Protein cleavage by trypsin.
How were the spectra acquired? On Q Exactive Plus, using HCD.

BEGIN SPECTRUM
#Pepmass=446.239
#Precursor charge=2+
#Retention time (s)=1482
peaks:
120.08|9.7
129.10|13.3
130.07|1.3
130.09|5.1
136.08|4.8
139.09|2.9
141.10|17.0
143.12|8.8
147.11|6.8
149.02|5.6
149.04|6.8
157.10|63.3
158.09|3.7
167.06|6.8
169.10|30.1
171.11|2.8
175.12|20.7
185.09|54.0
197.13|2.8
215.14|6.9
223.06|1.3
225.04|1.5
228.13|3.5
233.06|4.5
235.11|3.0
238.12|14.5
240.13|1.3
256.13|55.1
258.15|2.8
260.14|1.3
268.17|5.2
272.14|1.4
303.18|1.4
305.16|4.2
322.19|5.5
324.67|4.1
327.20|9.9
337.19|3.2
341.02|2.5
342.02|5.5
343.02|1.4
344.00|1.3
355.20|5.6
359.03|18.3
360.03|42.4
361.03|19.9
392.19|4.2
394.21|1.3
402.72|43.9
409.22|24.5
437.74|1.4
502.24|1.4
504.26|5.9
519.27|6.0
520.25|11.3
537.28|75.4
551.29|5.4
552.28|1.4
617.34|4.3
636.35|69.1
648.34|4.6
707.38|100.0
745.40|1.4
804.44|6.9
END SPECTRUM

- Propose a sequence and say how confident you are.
  * SPAVQSFR, 0.99

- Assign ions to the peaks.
  175.12 y1
322.19 y2
409.22 y3
537.28 y4
636.35 y5
707.38 y6
804.44 y7
402.72 y7++
185.09 b2
256.13 b3
355.20 b4
158.09 y1-NH3
305.16 y2-NH3
392.19 y3-NH3
519.27 y4-H2O
520.25 y4-NH3
260.14 y4-H2O++
394.21 y7-NH3++
238.12 b3-H2O
337.19 b4-H2O
552.28 b6-H2O
157.10 a2
228.13 a3
327.20 a4
141.10 int PA-CO
143.12 int AV-CO
169.10 int PA
171.11 int AV
235.11 int SF
268.17 int PAV
120.08 F immonium

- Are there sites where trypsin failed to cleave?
  None present.